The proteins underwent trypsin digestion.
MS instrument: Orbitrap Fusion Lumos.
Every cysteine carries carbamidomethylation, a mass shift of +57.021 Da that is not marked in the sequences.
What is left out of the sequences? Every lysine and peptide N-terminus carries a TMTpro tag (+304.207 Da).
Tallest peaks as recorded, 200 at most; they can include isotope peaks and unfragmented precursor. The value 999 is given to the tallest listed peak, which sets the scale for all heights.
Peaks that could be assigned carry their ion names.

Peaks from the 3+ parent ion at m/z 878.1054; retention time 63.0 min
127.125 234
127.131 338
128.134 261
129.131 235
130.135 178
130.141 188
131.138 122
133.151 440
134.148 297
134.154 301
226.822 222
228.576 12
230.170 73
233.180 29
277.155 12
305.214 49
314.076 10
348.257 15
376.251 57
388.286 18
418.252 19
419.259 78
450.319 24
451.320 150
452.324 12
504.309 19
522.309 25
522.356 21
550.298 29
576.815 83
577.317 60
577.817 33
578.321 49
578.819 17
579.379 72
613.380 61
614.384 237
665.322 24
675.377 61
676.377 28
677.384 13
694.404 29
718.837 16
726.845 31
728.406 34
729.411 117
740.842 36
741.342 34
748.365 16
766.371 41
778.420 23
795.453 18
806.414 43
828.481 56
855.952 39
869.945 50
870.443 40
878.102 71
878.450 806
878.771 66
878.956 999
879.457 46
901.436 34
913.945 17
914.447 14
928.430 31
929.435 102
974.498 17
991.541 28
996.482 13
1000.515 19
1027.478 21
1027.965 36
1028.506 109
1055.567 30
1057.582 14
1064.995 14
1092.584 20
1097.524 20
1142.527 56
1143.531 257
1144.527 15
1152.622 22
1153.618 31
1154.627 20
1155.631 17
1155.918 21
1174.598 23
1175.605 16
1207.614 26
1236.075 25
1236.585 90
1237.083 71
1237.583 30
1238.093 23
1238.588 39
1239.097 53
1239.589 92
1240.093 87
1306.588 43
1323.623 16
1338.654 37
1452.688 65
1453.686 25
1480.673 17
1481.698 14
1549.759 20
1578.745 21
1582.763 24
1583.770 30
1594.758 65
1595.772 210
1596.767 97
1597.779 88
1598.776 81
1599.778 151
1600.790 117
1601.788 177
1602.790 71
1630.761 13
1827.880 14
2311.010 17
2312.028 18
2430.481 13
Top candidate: no reliable match
Measured neutral mass: 2631.294 Da